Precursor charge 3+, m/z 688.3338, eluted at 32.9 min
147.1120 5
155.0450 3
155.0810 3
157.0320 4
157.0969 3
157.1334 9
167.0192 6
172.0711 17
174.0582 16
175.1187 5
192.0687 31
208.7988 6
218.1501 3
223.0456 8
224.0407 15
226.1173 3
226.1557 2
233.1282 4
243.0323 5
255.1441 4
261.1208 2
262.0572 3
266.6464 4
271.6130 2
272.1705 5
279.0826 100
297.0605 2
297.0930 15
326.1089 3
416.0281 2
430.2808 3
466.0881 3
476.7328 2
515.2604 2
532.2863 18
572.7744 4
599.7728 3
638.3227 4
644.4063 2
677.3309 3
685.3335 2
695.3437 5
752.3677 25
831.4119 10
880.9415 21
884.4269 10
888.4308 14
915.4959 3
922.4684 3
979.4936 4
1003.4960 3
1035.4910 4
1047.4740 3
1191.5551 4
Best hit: GNMPQR[+28.0313]GGGGGSGGIGYPYPR
Confidence in the match: likely
Observed mass: 2061.980 Da
Peaks accounted for:
y1 175.1187
y2 272.1705
y4 532.2863
y4++ 266.6464
y5 695.3437
y6 752.3677
y8 922.4684
y9 979.4936
y18++ 880.9415
y20++ 1003.4960
b2 172.0711
b14++ 599.7728
y2-NH3 255.1441
y4-NH3 515.2604
b2-NH3 155.0450

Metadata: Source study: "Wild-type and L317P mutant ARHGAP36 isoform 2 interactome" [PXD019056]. The sample was obtained from Mus musculus. The study asks which proteins preferentially bind active ARHGAP36 isoform 2, a Gli-activating GAP-like protein. NIH-3T3 fibroblasts were retrovirally transduced with LAP-tagged wild-type or inactive L317P mutant ARHGAP36, and interactors were isolated by tandem affinity purification and compared by spectral counting. Sample conditions: strain: NIH-3T3; material: fibroblast cells; treatment: retroviral transduction of ARHGAP36-LAP; time: 24 hours after transduction; medium: DMEM with 10% calf serum; extract: LAP tandem affinity purification (anti-GFP and S-protein beads), on-bead digest. The protease used was trypsin.